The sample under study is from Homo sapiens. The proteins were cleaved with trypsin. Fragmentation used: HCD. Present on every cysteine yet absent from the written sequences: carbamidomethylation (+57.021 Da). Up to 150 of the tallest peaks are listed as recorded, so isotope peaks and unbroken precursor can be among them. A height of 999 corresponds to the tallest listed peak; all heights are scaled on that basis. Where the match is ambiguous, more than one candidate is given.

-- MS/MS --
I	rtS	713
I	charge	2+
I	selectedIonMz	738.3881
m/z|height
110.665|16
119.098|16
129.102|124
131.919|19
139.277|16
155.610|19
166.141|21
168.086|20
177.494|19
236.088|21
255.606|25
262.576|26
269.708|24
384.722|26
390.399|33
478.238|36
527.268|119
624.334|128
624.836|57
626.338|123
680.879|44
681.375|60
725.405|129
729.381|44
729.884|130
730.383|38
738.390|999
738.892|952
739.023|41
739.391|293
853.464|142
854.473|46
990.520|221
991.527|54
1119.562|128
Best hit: DLKEHQVVHSGAR
Certainty: near certain
Mods: none
Precursor error: -1.6 ppm
Share of listed intensity explained: 84%
Cleavages seen: 8 of 12
Peaks accounted for: 527.268 = y5; 626.338 = y6; 725.405 = y7; 853.464 = y8; 990.520 = y9; 1119.562 = y10; 624.334 = y11^2+; 680.879 = y12^2+; 729.381 = prec-18^2+; 738.390 = prec^2+; 624.836 = y11^2+ isotope; 681.375 = y12^2+ isotope; 738.892 = prec^2+ isotope; 739.391 = prec^2+ 2nd isotope; 854.473 = y8 isotope; 991.527 = y9 isotope